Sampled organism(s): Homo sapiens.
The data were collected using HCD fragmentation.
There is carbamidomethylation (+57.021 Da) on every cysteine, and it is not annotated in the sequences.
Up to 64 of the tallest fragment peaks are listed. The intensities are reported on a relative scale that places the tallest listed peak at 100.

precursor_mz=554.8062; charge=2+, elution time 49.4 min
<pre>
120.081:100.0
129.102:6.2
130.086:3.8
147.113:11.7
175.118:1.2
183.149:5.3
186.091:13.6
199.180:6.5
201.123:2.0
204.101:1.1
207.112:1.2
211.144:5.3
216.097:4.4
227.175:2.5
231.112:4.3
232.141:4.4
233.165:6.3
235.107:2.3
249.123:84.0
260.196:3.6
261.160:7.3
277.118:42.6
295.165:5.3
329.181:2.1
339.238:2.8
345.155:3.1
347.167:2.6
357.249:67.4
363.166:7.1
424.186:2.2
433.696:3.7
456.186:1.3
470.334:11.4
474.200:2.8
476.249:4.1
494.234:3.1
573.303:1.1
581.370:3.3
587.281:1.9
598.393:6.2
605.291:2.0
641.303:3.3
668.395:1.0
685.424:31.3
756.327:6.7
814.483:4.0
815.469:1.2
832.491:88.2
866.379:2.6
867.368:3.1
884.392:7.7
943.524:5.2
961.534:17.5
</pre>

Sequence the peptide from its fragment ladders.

Precursor m/z 554.8062 at 2+ works out to 1107.598 Da neutral mass.

Start at 19.018 (water plus a proton) and follow the y series from the C-terminus:
y1 147.113: +128.095 = K
y2 260.196: +113.083 = L/I
y3 357.249: +97.053 = P
y4 470.334: +113.085 = L/I
y5 598.393: +128.059 = Q
y6 685.424: +87.031 = S
y7 832.491: +147.067 = F
y8 961.534: +129.043 = E
Whole peptide (MH+) minus the last y ion: 147.07 = F

b series from the N-terminal end, starting value H+ (1.007):
b2 277.118: +276.111 = tentatively E + F, order unknown
b3 424.186: +147.068 = F

Matched to FEFSQLPLK, 1107.596 Da calc. These steps cannot tell L from I.

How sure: 99%
Ions assigned:
* 120.081 = F immonium
* 129.102 = y1-H2O
* 130.086 = y1-NH3
* 147.113 = y1
* 183.149 = internal LP-CO
* 207.112 = internal FS-CO
* 211.144 = internal LP
* 216.097 = internal SQ
* 235.107 = internal FS
* 249.123 = a2
* 260.196 = y2
* 277.118 = b2
* 329.181 = internal SQL
* 339.238 = y3-H2O
* 345.155 = internal FSQ-H2O
* 357.249 = y3
* 363.166 = internal FSQ
* 424.186 = b3
* 470.334 = y4
* 476.249 = internal FSQL
* 581.370 = y5-NH3
* 598.393 = y5
* 668.395 = y6-NH3
* 685.424 = y6
* 814.483 = y7-H2O
* 815.469 = y7-NH3
* 832.491 = y7
* 943.524 = y8-H2O
* 961.534 = y8